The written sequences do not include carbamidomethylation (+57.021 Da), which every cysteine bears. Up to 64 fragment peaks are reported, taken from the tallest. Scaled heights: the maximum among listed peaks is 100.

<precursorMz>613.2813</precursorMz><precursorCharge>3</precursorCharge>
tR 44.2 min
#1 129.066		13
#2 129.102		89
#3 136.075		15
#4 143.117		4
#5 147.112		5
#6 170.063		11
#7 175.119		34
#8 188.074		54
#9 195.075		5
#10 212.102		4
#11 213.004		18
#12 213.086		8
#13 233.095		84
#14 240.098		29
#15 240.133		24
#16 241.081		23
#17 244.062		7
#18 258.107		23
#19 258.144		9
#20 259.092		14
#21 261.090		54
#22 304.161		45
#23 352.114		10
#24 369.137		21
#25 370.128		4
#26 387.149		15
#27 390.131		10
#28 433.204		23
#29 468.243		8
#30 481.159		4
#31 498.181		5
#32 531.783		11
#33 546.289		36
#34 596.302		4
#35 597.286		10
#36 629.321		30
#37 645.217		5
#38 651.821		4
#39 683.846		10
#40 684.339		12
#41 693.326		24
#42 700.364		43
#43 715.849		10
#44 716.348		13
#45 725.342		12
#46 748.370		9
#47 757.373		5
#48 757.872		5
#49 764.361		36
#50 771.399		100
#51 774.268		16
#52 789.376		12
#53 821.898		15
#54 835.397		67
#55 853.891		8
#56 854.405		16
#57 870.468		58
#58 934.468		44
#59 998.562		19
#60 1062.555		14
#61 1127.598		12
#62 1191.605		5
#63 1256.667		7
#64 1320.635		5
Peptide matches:
- MEEQEEKVAAM(ox)LEER | confident
PTMs: oxidation on M11
Formula: C74H124N20O30S2
Calculated monoisotopic mass: 1836.8234 Da
Intensity explained: 73%
Backbone bonds with an ion: 14 of 14
Source protein: Myosin motor domain-containing protein (DPMN_026642, A0A9D4RDQ0)
Location: 824-838
Measured neutral mass: 1836.822 Da
Residues the ladder does not order: none
Peaks accounted for: 175.119 -> y1; 233.095 -> a2; 240.098 -> internal EQ-H2O; 240.133 -> internal EK-H2O; 241.081 -> internal EE-H2O; 258.107 -> internal EQ; 258.144 -> internal EK; 259.092 -> internal EE; 261.090 -> b2; 304.161 -> y2; 369.137 -> internal EEQ-H2O; 387.149 -> internal EEQ; 390.131 -> b3; 433.204 -> y3; 531.783 -> y9(2+); 546.289 -> y4; 596.302 -> y10(2+); 629.321 -> y5-CH4SO; 651.821 -> y11-H2O(2+); 693.326 -> y5; 700.364 -> y6-CH4SO; 715.849 -> y12-H2O(2+); 716.348 -> y12-NH3(2+); 757.373 -> y13-CH4SO(2+); 757.872 -> y13-CH4SO(2+) 13C; 764.361 -> y6; 771.399 -> y7-CH4SO; 789.376 -> y13(2+); 821.898 -> y14-CH4SO(2+); 835.397 -> y7; 853.891 -> y14(2+); 870.468 -> y8-CH4SO; 934.468 -> y8; 998.562 -> y9-CH4SO; 1062.555 -> y9; 1127.598 -> y10-CH4SO; 1191.605 -> y10; 1320.635 -> y11

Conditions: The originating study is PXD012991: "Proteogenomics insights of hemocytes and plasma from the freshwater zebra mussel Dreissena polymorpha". Species sampled: Dreissena polymorpha. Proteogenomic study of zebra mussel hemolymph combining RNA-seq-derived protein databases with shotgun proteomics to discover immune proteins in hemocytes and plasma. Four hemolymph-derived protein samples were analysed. Proteins were digested with trypsin. Mass spectrometer: Q Exactive.